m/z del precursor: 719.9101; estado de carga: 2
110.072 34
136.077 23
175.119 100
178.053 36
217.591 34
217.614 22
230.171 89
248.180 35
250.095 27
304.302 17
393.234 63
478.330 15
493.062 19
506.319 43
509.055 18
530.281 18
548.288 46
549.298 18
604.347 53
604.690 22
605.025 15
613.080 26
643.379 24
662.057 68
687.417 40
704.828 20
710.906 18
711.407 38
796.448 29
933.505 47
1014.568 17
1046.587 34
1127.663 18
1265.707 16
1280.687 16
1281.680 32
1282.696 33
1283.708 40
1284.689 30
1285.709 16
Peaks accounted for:
m/z 175.119: y1+ +R
m/z 796.448: y7+
m/z 933.505: y8+ +H
m/z 1046.587: y9+ +I
m/z 393.234: b1+ +(tmt)-Y
m/z 506.319: b2+ +I
m/z 643.379: b3+ +H
m/z 1014.568: b7+
m/z 1127.663: b8+ +L
m/z 478.330: a2+
m/z 710.906: prec-H2O++
m/z 711.407: prec-NH3++
m/z 110.072: imm(H)
m/z 136.077: imm(Y)
m/z 230.171: tag ion
Interpretation: (tmt)-YIHSANVLHR
ID confidence: 99%
Competing matches: n/a
Mods: a TMT 6/10/11-plex tag on the N-terminus | Precursor mass error: +0.9 ppm | Intensity explained: 45% | Bonds covered: 6 of 9

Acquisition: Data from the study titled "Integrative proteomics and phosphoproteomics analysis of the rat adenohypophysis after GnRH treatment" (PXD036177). The biological source of the sample is Rattus norvegicus. Conditions of this sample: material: adenohypophysis; multiplexed conditions: negative control and GnRH (gonadorelin) treated. The proteins were cleaved with trypsin. Instrument: Q Exactive HF; fragmentation: HCD.